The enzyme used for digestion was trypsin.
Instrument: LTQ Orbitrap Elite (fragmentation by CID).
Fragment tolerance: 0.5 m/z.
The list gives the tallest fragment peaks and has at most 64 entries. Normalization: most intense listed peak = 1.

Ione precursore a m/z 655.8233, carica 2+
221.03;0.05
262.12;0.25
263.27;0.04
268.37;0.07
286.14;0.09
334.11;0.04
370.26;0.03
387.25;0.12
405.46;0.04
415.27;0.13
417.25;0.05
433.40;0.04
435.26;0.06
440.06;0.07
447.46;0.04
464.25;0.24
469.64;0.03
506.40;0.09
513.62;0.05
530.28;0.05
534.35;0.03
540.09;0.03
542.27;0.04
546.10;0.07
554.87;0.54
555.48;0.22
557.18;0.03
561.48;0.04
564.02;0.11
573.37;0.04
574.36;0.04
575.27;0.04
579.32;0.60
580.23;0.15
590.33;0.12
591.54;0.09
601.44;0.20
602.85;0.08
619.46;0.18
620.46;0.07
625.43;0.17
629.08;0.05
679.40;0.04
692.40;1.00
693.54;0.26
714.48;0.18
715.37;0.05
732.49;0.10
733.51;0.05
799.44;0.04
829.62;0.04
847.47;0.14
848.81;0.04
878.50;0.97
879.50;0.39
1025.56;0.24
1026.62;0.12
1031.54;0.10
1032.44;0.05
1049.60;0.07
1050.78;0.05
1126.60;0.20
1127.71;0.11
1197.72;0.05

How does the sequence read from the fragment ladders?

Precursor (2+) at m/z 655.8233: neutral mass 1309.632 Da.

Series: y; read from: C-terminus; start: water plus a proton (19.018):
y2 262.12: +243.10 = perhaps D + K/Q, or E + N, or G + W, or R + S (order unknown)
y4 464.25: +202.13 = perhaps A + M, or C + V, or D + S, or T + T (order unknown)
y5 579.32: +115.07 = D
y6 692.40: +113.08 = L/I
y7 878.50: +186.10 = W
y8 1025.56: +147.06 = F
y9 1126.60: +101.04 = T
y10 1197.72: +71.12 = A
Taking the last y ion from MH+ leaves 112.92 = L/I

Starting from a proton (1.007), the b series reads from the N-terminus:
b 286.14: +285.13 = perhaps E + R, or V + W (order unknown)
b 433.40: +147.26 = F
b 619.46: +186.06 = W
b 732.49: +113.03 = L/I
b 847.47: +114.98 = D
b 1049.60: +202.13 = perhaps A + M, or C + V, or D + S, or T + T (order unknown)
Last b -> MH+ - H2O (whole peptide): 243.03 = perhaps D + K/Q, or E + N, or G + W, or R + S (order unknown)

So far the sequence reads LATFWLD{202.13}{243.10}, with masses in place of the unread parts. L is written for L/I.

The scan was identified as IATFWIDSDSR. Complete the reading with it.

The gap of 202.13 is SD, calculated 202.059.
The gap of 243.10 is SR, calculated 243.133.
Calculated mass 1309.630 Da; observed 1309.632 Da.

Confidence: 99%
Matched peaks: y2 262.12 | b3-H2O 268.37 | b3 286.14 | a4 405.46 | b4-H2O 415.27 | b4 433.40 | y4 464.25 | y9-H2O^2+ 554.87 | y9^2+ 564.02 | y5 579.32 | y5 13C 580.23 | y10-H2O^2+ 590.33 | b5-H2O 601.44 | b5 619.46 | b5 13C 620.46 | y6 692.40 | y6 13C 693.54 | b6-H2O 714.48 | b6-H2O 13C 715.37 | b6 732.49 | b6 13C 733.51 | b7-H2O 829.62 | b7 847.47 | y7 878.50 | y7 13C 879.50 | y8 1025.56 | y8 13C 1026.62 | b9-H2O 1031.54 | b9-H2O 13C 1032.44 | b9 1049.60 | b9 13C 1050.78 | y9 1126.60 | y9 13C 1127.71 | y10 1197.72